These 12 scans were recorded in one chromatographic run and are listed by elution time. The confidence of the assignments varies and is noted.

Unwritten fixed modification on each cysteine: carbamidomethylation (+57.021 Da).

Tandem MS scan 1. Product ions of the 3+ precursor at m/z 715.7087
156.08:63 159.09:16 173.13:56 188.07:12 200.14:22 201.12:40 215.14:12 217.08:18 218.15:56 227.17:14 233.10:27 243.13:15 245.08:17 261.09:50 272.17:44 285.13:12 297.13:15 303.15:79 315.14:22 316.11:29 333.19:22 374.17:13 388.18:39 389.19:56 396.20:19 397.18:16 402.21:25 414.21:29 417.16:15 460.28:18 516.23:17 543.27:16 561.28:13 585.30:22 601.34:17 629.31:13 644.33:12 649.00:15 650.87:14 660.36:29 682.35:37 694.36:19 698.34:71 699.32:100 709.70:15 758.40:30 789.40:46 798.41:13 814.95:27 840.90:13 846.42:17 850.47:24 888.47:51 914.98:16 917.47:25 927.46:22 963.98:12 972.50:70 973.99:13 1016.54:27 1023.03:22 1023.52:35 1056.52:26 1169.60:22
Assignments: y2 = 218.15; y4 = 460.28; y6 = 660.36; y7 = 789.40; y8 = 888.47; y12++ = 694.36; y13++ = 758.40; y14++ = 814.95; y15++ = 850.47; y16++ = 914.98; y17++ = 972.50; y18++ = 1023.03; y18+++ = 682.35; b2 = 201.12; b5 = 516.23; b6 = 629.31; b17++ = 963.98; y2-H2O = 200.14; a2 = 173.13; prec-NH3+++ = 709.70; internal DEA = 316.11; y18++ isotope = 1023.52
Proposed sequence: VTDEAIKNEQKVEAELEAK picked at isotope +1
Conf.: 99%

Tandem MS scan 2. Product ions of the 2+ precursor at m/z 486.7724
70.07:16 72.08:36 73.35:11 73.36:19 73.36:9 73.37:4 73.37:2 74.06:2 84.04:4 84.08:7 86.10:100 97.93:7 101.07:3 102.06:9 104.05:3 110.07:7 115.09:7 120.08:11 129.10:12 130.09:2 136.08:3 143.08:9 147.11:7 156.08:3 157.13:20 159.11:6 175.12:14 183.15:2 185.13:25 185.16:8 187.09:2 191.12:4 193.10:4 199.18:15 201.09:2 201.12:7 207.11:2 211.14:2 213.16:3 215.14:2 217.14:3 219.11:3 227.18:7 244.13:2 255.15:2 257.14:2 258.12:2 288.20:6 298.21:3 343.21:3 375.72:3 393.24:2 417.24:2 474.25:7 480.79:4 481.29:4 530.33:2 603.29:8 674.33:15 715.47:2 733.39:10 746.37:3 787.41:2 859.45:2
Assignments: y1 = 175.12; y3 = 343.21; y4 = 474.25; y5 = 603.29; y6 = 674.33; y7 = 787.41; b2 = 185.13; b3 = 298.21; y2-NH3 = 255.15; a2 = 157.13; internal LL-CO = 199.18; internal AE = 201.09; internal LL = 227.18; immonium P = 70.07; immonium E-H2O = 84.04; immonium L/I = 86.10; immonium E = 102.06; immonium M = 104.05
Proposed sequence: ALLAEMAPR picked at isotope +1
Conf.: 99%

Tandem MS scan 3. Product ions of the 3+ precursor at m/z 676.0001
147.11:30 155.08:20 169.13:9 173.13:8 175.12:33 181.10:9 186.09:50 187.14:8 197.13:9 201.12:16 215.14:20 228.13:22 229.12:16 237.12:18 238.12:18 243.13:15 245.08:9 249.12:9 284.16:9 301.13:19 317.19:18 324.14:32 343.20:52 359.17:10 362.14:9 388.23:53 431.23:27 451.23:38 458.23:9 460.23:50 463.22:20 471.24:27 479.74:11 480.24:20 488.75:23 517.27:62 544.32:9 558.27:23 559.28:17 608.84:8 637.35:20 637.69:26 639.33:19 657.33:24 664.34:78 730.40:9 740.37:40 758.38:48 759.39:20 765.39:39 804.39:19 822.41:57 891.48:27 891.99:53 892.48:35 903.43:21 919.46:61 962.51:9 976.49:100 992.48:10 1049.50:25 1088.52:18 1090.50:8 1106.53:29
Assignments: y1 = 175.12; y3 = 317.19; y4 = 388.23; y5 = 517.27; y6 = 664.34; y7 = 765.39; y8 = 822.41; y9 = 919.46; y9++ = 460.23; y10 = 976.49; y10++ = 488.75; b4 = 471.24; b5 = 558.27; b6 = 657.33; b7 = 758.38; b9 = 1049.50; b10 = 1106.53; y8-H2O = 804.39; y9-H2O++ = 451.23; y10-H2O++ = 479.74; y10-NH3++ = 480.24; b6-H2O = 639.33; b7-H2O = 740.37; b8-H2O = 903.43; b10-H2O = 1088.52; internal GP = 155.08; internal VT-CO = 173.13; internal QG = 186.09; internal VT = 201.12; internal TF = 249.12; internal YH = 301.13
Proposed sequence: GLYHSVTYQGPGTFEAAAR picked at isotope +1
Conf.: 99%

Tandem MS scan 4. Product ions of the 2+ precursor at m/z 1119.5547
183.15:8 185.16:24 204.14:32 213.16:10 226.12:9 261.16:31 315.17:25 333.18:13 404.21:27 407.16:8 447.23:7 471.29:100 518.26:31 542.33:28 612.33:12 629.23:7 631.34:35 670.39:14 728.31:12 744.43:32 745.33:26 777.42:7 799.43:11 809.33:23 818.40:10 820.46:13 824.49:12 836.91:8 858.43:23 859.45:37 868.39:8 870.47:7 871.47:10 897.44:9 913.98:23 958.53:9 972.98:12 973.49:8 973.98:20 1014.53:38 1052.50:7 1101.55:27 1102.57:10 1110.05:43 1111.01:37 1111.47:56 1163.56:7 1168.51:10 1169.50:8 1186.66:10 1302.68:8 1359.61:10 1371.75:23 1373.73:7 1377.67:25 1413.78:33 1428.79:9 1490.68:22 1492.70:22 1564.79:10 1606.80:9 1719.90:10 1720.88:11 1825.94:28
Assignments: y2 = 204.14; y3 = 333.18; y4 = 404.21; y5 = 518.26; y6 = 631.34; y7 = 744.43; y8 = 859.45; y9 = 958.53; y18++ = 972.98; b7 = 809.33; b12 = 1377.67; b13 = 1492.70; y3-H2O = 315.17; prec-NH3++ = 1110.05
Proposed sequence: YKGSEEDNKNLVDILNAEGK picked at isotope +2
Conf.: 98%

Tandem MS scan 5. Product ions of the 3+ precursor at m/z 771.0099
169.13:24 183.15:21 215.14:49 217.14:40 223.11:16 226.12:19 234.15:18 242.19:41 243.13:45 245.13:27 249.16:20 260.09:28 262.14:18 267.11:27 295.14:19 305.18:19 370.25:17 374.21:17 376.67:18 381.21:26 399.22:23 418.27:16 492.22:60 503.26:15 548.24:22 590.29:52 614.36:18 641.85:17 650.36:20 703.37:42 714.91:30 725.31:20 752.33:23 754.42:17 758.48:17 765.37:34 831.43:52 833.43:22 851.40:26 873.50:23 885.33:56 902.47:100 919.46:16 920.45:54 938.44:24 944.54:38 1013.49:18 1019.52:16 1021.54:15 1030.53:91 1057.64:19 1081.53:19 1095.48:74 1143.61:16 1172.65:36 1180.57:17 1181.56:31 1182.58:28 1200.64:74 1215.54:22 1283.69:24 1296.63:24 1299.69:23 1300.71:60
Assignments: y2 = 262.14; y6 = 725.31; y7 = 885.33; y9 = 1095.48; y9++ = 548.24; b2 = 267.11; b4 = 492.22; b5++ = 295.14; b6 = 752.33; b6++ = 376.67; b7 = 851.40; b8 = 938.44; b10 = 1215.54
Proposed sequence: HEPQPYVSYNPICSNDFDK picked at isotope +1
Conf.: 99%

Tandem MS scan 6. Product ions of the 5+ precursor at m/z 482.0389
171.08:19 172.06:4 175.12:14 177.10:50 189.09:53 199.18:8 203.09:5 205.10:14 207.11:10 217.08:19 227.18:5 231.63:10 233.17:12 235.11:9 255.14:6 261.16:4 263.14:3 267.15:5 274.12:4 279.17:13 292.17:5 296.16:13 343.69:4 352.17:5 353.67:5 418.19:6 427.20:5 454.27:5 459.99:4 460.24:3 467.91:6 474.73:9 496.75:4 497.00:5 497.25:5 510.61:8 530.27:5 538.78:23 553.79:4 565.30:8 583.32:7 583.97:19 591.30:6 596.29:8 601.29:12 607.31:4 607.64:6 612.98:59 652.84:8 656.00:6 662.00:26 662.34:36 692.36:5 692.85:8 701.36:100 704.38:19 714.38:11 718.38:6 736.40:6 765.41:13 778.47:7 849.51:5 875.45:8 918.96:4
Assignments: y1 = 175.12; y3++ = 231.63; y4 = 591.30; y4++ = 296.16; y5++ = 353.67; y6++ = 418.19; y7++ = 474.73; y8++ = 538.78; y9++ = 596.29; y10++ = 652.84; y11++ = 701.36; y11+++ = 467.91; y12++ = 765.41; y12+++ = 510.61; y14++ = 875.45; y14+++ = 583.97; y15++ = 918.96; y15+++ = 612.98; y16+++ = 662.00; b2 = 217.08; y8-NH3++ = 530.27; y11-H2O++ = 692.36; y11-NH3++ = 692.85; a2 = 189.09; internal GF-CO = 177.10; internal GF = 205.10; internal FS-CO = 207.11; internal FS = 235.11; internal YK = 292.17; internal GFF = 352.17; internal KPLD = 454.27; y16+++ isotope = 662.34
Proposed sequence: SEGFFSGYKPLDKIEDEMRR picked at isotope +2
Conf.: 99%

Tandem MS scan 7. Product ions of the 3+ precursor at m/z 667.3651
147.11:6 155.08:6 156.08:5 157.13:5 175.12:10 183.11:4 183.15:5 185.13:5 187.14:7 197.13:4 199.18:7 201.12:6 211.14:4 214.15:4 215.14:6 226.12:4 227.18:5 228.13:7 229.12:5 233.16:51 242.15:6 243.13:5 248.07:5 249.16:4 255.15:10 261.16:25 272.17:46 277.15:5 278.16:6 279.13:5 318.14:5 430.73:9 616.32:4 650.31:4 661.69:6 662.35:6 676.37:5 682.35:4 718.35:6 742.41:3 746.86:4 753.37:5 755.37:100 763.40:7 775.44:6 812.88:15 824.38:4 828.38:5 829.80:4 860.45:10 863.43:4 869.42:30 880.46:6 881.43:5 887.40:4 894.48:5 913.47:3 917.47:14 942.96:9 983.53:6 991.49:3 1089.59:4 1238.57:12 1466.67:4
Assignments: y1 = 147.11; y2 = 278.16; y6 = 676.37; y7 = 763.40; y8 = 860.45; y8++ = 430.73; y9 = 917.47; b9 = 983.53; b13++ = 662.35; b5-H2O++ = 233.16; b14-NH3++ = 682.35
Proposed sequence: GKLALLEEEVGPSGIEVMK picked at isotope +1
Conf.: 80%

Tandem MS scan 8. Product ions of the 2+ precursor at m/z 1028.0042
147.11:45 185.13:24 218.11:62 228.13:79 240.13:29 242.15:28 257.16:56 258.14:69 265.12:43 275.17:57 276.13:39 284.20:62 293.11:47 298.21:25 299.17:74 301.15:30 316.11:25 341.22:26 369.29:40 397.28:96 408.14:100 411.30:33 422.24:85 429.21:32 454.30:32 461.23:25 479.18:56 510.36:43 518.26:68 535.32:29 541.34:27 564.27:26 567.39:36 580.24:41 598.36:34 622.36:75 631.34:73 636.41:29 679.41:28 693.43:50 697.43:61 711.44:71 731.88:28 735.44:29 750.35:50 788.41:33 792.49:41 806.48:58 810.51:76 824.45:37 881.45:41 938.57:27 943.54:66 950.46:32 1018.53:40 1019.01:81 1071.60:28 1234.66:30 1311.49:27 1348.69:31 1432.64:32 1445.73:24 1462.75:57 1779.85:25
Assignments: y1 = 147.11; y2 = 275.17; y3 = 422.24; y4 = 535.32; y5 = 622.36; y6 = 735.44; y7 = 806.48; y8 = 943.54; y9 = 1071.60; y10 = 1234.66; y11 = 1348.69; y12 = 1462.75; y12++ = 731.88; y13++ = 788.41; y15++ = 881.45; b2 = 293.11; b3 = 408.14; b4 = 479.18; b12 = 1432.64; b15 = 1779.85; y2-H2O = 257.16; y2-NH3 = 258.14; y12-NH3 = 1445.73; a2 = 265.12; internal ALN = 299.17; internal EDA = 316.11
Proposed sequence: YEDALNNYQHALSLFQK picked at isotope +1
Conf.: 50%
Other possibilities: YEDAINNYQHALSLFQK picked at isotope +1 [50%]
I/L variants: identical fragment masses.

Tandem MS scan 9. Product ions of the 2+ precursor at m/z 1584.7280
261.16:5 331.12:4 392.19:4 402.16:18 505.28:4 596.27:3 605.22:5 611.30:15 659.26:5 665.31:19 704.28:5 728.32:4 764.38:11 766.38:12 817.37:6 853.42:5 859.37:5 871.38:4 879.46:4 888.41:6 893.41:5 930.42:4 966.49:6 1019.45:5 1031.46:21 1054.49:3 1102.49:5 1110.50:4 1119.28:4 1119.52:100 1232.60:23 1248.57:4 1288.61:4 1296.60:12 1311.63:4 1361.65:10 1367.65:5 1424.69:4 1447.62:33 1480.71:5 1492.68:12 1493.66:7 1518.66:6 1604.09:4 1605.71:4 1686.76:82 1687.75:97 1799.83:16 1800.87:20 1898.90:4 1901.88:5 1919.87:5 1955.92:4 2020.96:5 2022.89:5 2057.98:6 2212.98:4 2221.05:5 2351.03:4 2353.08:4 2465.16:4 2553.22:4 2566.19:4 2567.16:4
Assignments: y2 = 261.16; y3 = 392.19; y4 = 505.28; y5 = 665.31; y6 = 764.38; y7 = 893.41; y9 = 1119.52; y10 = 1232.60; y11 = 1361.65; y12 = 1492.68; y16 = 1919.87; y17 = 2020.96; y20 = 2351.03; b5 = 605.22; b6 = 704.28; b7 = 817.37; b8 = 888.41; b9 = 1019.45; b11 = 1248.57; y9-NH3 = 1102.49; y16-H2O = 1901.88; b8-NH3 = 871.38
Proposed sequence: ACMNQVLAMQTGQELMEIPEEVCLMNK picked at isotope +1
Conf.: 98%

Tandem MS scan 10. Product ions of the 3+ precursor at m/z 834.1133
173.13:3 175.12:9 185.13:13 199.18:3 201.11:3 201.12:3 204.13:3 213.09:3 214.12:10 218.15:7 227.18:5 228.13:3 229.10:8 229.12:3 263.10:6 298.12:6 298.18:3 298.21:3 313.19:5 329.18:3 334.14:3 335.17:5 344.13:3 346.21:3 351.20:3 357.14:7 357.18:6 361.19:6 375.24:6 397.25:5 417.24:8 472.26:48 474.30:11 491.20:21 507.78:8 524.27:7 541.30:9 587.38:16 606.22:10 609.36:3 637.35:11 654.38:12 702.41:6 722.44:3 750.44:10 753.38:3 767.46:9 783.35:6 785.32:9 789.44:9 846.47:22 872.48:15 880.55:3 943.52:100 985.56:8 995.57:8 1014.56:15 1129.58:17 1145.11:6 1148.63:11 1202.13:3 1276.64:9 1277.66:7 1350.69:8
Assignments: y1 = 175.12; y3 = 375.24; y4 = 474.30; y5 = 587.38; y6 = 702.41; y7 = 789.44; y8 = 846.47; y9 = 943.52; y9++ = 472.26; y10 = 1014.56; y10++ = 507.78; y11 = 1129.58; y12 = 1276.64; b2 = 185.13; b3 = 298.21; b5 = 541.30; b6 = 654.38; b7 = 767.46; b8 = 880.55; b9 = 995.57; b5-NH3 = 524.27; b6-NH3 = 637.35; b7-NH3 = 750.44; internal VT-CO = 173.13; internal IL-CO = 199.18; internal PM-CO = 201.11; internal VT = 201.12; internal DP = 213.09; internal IL = 227.18; internal NL = 228.13; internal PM = 229.10; internal LD = 229.12; internal FD = 263.10; internal FDA = 334.14; internal DPM = 344.13; internal PGSD = 357.14; internal LEN = 357.18; internal DPMF = 491.20
Proposed sequence: AILENLLLDPMFDAPGSDIVTVR picked at isotope +1
Conf.: 99%

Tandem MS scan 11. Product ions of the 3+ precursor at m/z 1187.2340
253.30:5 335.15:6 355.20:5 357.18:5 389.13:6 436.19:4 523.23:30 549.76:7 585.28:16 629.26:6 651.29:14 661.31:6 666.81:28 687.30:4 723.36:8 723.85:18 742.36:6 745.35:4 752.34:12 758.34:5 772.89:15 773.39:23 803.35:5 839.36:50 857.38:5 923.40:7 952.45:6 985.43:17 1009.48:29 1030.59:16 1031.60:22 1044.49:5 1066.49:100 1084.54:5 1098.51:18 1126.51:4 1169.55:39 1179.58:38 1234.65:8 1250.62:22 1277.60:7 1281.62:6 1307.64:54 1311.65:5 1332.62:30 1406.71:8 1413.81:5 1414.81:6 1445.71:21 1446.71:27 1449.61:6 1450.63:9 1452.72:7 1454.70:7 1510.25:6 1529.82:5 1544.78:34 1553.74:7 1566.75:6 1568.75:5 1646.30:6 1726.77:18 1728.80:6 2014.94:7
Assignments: y2 = 335.15; y3 = 436.19; y4 = 523.23; y5 = 651.29; y6 = 752.34; y7 = 839.36; y8 = 952.45; y9 = 1009.48; y10 = 1066.49; y11 = 1179.58; y12 = 1250.62; y13 = 1307.64; y14 = 1406.71; y15 = 1566.75; y16 = 1726.77; b6 = 629.26; b7 = 742.36; b8 = 857.38; b9 = 985.43; b10 = 1098.51; b10++ = 549.76; b11 = 1169.55; b11++ = 585.28; b12 = 1332.62; b12++ = 666.81; b13 = 1445.71; b13++ = 723.36; b14 = 1544.78; b14++ = 772.89; internal IDQ = 357.18; b14++ isotope = 773.39; b13 isotope = 1446.71
Proposed sequence: HAGYAEIDQLAYLVSSLCCVGALGGLSTQSTCR picked at isotope +2
Conf.: 99%

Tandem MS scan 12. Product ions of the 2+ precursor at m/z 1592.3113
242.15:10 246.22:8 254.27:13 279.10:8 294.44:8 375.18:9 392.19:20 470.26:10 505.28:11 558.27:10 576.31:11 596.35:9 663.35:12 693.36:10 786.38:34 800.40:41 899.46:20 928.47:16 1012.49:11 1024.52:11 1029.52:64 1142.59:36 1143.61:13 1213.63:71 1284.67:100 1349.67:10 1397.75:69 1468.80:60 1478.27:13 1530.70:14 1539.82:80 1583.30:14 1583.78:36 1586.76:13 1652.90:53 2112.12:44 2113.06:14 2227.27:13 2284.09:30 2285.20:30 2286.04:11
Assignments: y3 = 392.19; y4 = 505.28; y5 = 576.31; y6 = 663.35; y7 = 800.40; y8 = 928.47; y9 = 1029.52; y10 = 1142.59; y11 = 1213.63; y12 = 1284.67; y13 = 1397.75; y14 = 1468.80; y15 = 1539.82; y16 = 1652.90; y19 = 2112.12; b4 = 470.26; b7 = 786.38; b8 = 899.46; b13 = 1530.70; y3-NH3 = 375.18; y9-NH3 = 1012.49; prec-NH3++ = 1583.30; internal IQ = 242.15
Proposed sequence: LDIQQGMLGDCWLLAAIAALTQHSALMNK picked at isotope +1
Conf.: 99%

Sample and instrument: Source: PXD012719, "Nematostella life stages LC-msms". organism=Nematostella vectensis. Proteins were cut into peptides with trypsin. Instrument: Q Exactive (fragmentation by HCD).